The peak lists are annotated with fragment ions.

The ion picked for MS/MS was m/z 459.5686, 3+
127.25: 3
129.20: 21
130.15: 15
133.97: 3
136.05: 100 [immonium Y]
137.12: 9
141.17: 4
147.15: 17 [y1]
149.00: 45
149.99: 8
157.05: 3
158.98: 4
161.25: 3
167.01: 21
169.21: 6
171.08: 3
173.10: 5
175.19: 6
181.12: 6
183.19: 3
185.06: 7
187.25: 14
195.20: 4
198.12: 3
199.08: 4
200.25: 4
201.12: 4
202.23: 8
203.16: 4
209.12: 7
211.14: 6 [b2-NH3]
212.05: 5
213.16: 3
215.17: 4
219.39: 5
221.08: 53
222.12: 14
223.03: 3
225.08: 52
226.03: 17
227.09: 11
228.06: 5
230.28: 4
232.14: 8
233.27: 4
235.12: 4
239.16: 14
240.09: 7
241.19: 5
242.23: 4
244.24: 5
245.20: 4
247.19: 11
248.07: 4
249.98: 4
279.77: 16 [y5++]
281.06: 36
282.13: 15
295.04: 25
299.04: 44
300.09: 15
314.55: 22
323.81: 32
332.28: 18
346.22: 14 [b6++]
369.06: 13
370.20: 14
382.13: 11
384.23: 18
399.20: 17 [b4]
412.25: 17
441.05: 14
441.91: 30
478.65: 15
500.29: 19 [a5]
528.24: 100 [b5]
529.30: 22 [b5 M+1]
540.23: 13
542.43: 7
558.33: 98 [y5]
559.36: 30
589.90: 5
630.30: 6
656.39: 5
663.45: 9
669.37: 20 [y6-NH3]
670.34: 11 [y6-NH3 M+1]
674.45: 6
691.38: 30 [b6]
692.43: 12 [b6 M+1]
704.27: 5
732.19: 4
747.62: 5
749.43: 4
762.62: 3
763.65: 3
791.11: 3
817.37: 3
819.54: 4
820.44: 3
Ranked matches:
1. ARGNEYQPSNIK (99%)
PTMs: none | Molecular formula: C58H93N19O20 | Intensity explained: 34% | Bonds covered: 5 of 11 | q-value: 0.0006 | Source protein: Large ribosomal subunit protein bL34m (MRPL34, Q9BQ48) | Residues: 48-59 | Taxon: Homo sapiens

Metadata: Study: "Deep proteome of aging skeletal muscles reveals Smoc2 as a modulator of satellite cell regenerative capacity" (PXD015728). Taxonomy: Homo sapiens. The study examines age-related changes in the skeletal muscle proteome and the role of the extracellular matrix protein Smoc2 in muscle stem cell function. Proteolysis: trypsin. Instrument of acquisition: Orbitrap Fusion Lumos. Fragment m/z values are accurate only to about 0.5.